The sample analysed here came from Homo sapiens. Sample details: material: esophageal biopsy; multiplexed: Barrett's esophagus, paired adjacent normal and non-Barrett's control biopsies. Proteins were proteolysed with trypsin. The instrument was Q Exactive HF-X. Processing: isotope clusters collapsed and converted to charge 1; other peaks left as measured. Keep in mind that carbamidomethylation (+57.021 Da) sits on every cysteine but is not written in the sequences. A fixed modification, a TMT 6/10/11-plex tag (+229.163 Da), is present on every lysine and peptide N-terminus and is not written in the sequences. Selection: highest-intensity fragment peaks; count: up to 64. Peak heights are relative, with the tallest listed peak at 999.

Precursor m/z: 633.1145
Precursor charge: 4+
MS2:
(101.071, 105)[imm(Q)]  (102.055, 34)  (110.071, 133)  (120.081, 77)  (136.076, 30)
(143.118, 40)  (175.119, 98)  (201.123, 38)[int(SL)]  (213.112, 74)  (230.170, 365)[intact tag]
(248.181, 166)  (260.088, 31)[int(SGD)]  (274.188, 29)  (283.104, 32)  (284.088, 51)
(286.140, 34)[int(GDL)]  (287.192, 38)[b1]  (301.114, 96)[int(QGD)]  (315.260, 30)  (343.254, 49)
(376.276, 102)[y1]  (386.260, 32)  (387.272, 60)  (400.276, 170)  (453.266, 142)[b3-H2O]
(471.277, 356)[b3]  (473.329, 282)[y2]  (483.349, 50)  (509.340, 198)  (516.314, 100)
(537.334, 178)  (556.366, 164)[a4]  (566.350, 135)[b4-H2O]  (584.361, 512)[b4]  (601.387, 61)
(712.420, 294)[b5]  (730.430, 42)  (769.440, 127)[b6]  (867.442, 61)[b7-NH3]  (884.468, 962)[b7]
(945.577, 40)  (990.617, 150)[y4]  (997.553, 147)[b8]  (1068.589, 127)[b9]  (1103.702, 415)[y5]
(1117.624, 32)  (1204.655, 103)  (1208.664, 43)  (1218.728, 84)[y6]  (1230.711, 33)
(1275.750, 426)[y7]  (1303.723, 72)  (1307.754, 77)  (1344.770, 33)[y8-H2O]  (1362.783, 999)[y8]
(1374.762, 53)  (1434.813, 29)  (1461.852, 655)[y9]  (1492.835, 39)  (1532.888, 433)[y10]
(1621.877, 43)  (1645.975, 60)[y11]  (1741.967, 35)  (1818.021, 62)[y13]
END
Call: GPSLQGDLAVSGDIKCPK [0.99]
PTMs: only the fixed ones
Elemental formula: C102[13C]12H192N25[15N]3O33S
Monoisotopic mass: 2528.4241 Da
Precursor error: +1.9 ppm
Matched intensity: 76%
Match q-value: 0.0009
From protein: Neuroblast differentiation-associated protein AHNAK (AHNAK, Q09666)
Taxon: Homo sapiens
Order not fixed by the main ion series: P2-S3, K15-C16